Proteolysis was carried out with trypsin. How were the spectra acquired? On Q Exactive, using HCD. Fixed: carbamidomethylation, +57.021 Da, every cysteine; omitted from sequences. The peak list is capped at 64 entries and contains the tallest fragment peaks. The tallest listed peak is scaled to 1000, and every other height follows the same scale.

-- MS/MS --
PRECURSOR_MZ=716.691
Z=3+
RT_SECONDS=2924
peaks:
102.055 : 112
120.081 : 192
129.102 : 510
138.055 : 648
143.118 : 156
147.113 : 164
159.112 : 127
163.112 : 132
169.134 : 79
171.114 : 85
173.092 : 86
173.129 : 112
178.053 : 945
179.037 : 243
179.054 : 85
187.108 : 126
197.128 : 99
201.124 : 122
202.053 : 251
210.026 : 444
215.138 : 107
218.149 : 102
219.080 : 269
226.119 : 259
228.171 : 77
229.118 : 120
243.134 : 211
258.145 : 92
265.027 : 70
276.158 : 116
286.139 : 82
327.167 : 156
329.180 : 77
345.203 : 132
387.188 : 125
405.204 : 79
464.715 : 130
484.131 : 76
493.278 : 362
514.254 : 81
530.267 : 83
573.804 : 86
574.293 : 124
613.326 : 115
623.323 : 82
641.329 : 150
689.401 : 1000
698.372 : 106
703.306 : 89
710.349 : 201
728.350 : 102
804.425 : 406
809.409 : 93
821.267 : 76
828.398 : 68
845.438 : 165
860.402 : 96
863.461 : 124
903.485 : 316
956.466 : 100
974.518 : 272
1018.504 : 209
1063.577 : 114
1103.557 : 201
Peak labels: 147.113 -> y1; 218.149 -> y2; 493.278 -> y4; 689.401 -> y6; 345.203 -> y6++; 804.425 -> y7; 903.485 -> y8; 974.518 -> y9; 1103.557 -> y10; 219.080 -> b2; 703.306 -> b7; 129.102 -> y1-H2O; 201.124 -> y2-NH3; 329.180 -> y3-NH3; 258.145 -> internal TGV; 286.139 -> internal AVD; 327.167 -> internal PQT; 387.188 -> internal SVEA; 102.055 -> imm(E); 120.081 -> imm(F)
Match: AM[+15.9949]PQTGTGVSVEAVDPVFQAK (99%)
Modified residues: oxidation on M2 | Matched intensity: 40% | Bond coverage: 10 of 20 | Peptide ends: one end was not made by the enzyme | Stretches of unproven order: A1-M2, P3-T7, G8-V11, P16-V17, F18-Q19